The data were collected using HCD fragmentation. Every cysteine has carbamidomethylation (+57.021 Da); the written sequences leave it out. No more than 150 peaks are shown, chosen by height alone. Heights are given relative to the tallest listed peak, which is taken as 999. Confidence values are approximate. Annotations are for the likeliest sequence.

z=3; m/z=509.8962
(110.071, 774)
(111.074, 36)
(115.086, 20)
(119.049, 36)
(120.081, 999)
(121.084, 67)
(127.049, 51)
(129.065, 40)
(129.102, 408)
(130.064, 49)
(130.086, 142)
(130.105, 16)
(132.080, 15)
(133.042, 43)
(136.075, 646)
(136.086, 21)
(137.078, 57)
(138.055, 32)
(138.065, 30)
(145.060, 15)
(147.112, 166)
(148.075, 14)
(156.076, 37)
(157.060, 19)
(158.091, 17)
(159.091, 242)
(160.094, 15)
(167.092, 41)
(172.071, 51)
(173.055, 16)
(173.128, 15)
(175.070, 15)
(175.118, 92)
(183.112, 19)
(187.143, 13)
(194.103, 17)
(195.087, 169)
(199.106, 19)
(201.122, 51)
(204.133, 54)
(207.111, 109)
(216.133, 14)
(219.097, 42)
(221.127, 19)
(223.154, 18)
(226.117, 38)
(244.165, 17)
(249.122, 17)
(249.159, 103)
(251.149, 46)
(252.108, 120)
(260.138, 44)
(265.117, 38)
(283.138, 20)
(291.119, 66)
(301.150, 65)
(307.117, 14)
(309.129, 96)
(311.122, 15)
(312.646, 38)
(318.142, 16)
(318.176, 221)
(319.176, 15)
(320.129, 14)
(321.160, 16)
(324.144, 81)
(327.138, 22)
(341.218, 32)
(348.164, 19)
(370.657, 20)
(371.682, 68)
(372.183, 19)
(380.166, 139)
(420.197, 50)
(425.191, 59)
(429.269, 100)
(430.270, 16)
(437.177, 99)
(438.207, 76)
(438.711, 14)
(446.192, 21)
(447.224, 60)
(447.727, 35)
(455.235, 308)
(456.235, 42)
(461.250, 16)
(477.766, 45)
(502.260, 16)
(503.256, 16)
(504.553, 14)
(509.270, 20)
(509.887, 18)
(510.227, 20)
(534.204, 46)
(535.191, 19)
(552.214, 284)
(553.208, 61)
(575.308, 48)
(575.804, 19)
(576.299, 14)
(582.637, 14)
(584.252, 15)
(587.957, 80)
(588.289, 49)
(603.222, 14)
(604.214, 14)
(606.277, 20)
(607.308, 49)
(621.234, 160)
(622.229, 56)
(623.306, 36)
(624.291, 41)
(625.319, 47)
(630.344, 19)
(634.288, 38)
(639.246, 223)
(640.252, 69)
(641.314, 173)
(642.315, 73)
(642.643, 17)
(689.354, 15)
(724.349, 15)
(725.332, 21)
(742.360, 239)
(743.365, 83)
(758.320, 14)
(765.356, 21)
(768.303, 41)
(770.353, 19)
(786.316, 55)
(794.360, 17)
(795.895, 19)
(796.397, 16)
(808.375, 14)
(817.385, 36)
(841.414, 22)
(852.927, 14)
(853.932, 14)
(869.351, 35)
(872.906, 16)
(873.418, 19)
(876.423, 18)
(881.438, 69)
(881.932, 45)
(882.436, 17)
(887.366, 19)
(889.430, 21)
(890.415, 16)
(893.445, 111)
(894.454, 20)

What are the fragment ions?
y1 (147.11); y2 (204.13); y3 (318.18); y4 (455.24); y5 (641.31); y5^2+ (321.16); y6 (742.36); y6^2+ (371.68); y7 (889.43); b2 (195.09); b3 (309.13); b4 (380.17); b5^2+ (219.10); b6 (552.21); b7 (639.25); b7^2+ (320.13); b8 (786.32); b9 (887.37); y1-H2O (129.10); y1-NH3 (130.09); y3-NH3 (301.15); y4-NH3 (438.21); y5-NH3 (624.29); y5-NH3^2+ (312.65); y6-H2O (724.35); y6-NH3 (725.33); b3-H2O (291.12); b6-H2O (534.20); b6-NH3 (535.19); b7-H2O (621.23); b7-H2O^2+ (311.12); b8-H2O (768.30); b9-H2O (869.35); a2 (167.09); a8 (758.32); internal AG (129.07); internal GD-CO (145.06); internal GN (172.07); internal GD (173.06); internal FT-CO (221.13); internal FT (249.12); internal HN (252.11); internal WH (324.14); internal TWH (425.19); imm(H) (110.07); imm(F) (120.08); imm(W) (159.09); imm(H) M+1 (111.07); imm(F) M+1 (121.08); y1-H2O M+1 (130.11); imm(W) M+1 (160.09); y3 M+1 (319.18); y6^2+ M+1 (372.18); y4 M+1 (456.24); b7 M+1 (640.25); y5 M+1 (642.32); y6 M+1 (743.37)

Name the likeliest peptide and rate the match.
  HGNAGDSFTWHNGK, probability 99%

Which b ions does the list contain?
b2, b3, b4, b5, b6, b7, b8 and b9.

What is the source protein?
Angiopoietin-related protein 2 (ANGPTL2, Q9UKU9), residues 401 to 414.

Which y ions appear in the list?
y1, y2, y3, y4, y5, y6 and y7.

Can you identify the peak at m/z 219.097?
The peak at m/z 219.097 belongs to b5^2+, i.e. the first 5 residues (HGNAG), charge 2+.